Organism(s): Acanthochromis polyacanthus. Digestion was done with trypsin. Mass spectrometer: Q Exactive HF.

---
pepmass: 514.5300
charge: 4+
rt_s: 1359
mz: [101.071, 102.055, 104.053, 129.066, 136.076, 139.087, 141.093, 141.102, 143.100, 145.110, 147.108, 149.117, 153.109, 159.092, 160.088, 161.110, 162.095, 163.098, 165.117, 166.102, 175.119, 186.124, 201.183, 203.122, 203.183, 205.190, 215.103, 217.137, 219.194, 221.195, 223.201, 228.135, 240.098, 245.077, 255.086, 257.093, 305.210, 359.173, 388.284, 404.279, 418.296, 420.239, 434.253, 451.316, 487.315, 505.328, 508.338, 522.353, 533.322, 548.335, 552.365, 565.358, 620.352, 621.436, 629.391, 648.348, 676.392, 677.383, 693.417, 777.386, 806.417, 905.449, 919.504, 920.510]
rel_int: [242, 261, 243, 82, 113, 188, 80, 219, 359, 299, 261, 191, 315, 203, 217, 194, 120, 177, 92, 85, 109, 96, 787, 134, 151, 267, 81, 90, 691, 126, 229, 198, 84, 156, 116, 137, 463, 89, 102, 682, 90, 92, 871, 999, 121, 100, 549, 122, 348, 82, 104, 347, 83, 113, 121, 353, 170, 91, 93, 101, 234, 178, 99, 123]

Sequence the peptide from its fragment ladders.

With m/z 514.5300 and charge 4+, the precursor has a neutral mass of 2054.091 Da.

y ions in order from the C-terminus, measured from water plus a proton (19.018):
y1 451.316: +432.298 = K(+304.21)
y2 565.358: +114.042 = N
y3 693.417: +128.059 = Q
Delta mass, final y ion to intact peptide (MH+): 1361.68 = residues left unassigned

b fragments, read from the N-terminus, starting with one proton (1.007):
b1 434.253: +433.246 = E with the terminal +304.21
b2 533.322: +99.069 = V
b3 648.348: +115.026 = D
b4 777.386: +129.038 = E
b5 905.449: +128.063 = Q

Between the cleavages of b 905.449 and y 693.417, by the precursor mass: 457.24 = residues left unassigned

Putting the steps together: (+304.21)-EVDEQ[457.24]QNK(+304.21). This is not a full sequence.

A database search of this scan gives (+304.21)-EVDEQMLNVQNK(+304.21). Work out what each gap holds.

457.24 Da is MLNV, whose residues add up to 457.236.
The peptide's calculated mass is 2054.093 Da.

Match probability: 99%
Marked peaks: y1 = 451.316, b1 = 434.253, whole tag = 305.210, b3 = 648.348, b2 = 533.322, y2 = 565.358, imm E = 102.055, imm M = 104.053, imm Q = 101.071, b5 = 905.449, y3-17 = 676.392, b4 = 777.386, a2 = 505.328, y3 = 693.417, int. MLN = 359.173, a3 = 620.352, y2-17 = 548.335